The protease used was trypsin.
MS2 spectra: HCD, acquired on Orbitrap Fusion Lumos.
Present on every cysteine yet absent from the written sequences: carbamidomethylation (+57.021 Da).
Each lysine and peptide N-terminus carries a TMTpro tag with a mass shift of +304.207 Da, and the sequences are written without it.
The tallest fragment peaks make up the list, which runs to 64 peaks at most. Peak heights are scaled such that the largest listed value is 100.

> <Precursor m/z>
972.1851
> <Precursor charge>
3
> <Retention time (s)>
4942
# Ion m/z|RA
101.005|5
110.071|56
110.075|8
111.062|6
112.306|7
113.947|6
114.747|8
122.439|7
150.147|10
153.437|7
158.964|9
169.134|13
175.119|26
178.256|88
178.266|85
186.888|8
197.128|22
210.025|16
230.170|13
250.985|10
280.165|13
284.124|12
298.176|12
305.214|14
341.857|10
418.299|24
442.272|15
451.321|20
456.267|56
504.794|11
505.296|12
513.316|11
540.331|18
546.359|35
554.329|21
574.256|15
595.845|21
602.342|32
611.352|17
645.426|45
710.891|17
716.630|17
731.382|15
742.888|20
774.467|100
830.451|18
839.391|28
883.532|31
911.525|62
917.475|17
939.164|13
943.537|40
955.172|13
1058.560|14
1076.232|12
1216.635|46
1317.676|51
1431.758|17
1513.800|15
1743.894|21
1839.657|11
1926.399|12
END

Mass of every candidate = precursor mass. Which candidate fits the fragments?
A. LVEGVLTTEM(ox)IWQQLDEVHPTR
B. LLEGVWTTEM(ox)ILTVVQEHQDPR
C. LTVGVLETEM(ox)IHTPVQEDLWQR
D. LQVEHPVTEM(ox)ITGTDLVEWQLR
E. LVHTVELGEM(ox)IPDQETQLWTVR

Chosen: D (LQVEHPVTEM(ox)ITGTDLVEWQLR).

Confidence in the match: secure, 99%
What each peak is:
| m/z | ion |
|---|---|
| 110.071 | immonium H |
| 169.134 | int(PV-CO) |
| 175.119 | y1 |
| 197.128 | int(PV) |
| 280.165 | int(PVT-H2O) |
| 298.176 | int(PVT) |
| 305.214 | tag ion |
| 418.299 | b1 |
| 456.267 | b5++ |
| 504.794 | b6++ |
| 505.296 | b6++ M+1 |
| 546.359 | b2 |
| 554.329 | b7++ |
| 574.256 | int(PVTEM(ox)) |
| 595.845 | b8-H2O++ |
| 602.342 | y4 |
| 645.426 | b3 |
| 731.382 | y5 |
| 742.888 | b10++ |
| 774.467 | b4 |
| 830.451 | y6 |
| 883.532 | a5 |
| 911.525 | b5 |
| 943.537 | y7 |
| 1058.560 | y8 |
| 1216.635 | y10 |
| 1317.676 | y11 |
| 1513.800 | y13-CH4SO |
| 1743.894 | y15-CH4SO |